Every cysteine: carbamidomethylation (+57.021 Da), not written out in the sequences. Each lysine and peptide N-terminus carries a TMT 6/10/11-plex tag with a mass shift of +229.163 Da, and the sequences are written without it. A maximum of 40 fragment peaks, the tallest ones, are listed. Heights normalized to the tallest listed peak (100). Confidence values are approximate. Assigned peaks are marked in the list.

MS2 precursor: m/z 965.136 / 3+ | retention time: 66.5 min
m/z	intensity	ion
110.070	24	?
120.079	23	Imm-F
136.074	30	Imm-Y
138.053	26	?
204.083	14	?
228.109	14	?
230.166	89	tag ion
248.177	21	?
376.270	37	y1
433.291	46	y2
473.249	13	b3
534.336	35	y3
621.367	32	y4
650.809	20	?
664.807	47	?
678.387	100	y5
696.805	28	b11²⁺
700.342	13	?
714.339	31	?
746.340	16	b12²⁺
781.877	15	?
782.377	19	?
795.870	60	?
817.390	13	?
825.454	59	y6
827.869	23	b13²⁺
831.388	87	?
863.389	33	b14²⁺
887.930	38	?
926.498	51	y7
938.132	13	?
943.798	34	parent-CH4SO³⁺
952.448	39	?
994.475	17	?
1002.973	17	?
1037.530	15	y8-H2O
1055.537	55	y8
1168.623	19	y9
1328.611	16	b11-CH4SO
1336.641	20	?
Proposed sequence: GGEATRM[Oxidation]EEGEVYAIETFGSTGK (99%)
Theoretical neutral mass: 2892.4217 Da; Intensity explained: 58%; Bonds covered: 13 of 22; Protein's organism: Mus musculus

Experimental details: In terms of species, the sample is from Mus musculus. Striatal proteins digested on S-Trap with trypsin/LysC, TMT 11-plex labelled, pooled, high-pH reversed-phase fractionated into 24 fractions; nanoLC on C18 with Orbitrap Exploris 240 plus FAIMS Pro (CV -45/-60), HCD MS/MS. Sample conditions: run type: fraction series; material: striatum; mixed conditions: vehicle + L-dopa and sitagliptin + L-dopa; fraction: fraction 07. Proteins were proteolysed with trypsin. Setup: Orbitrap Exploris 240, HCD.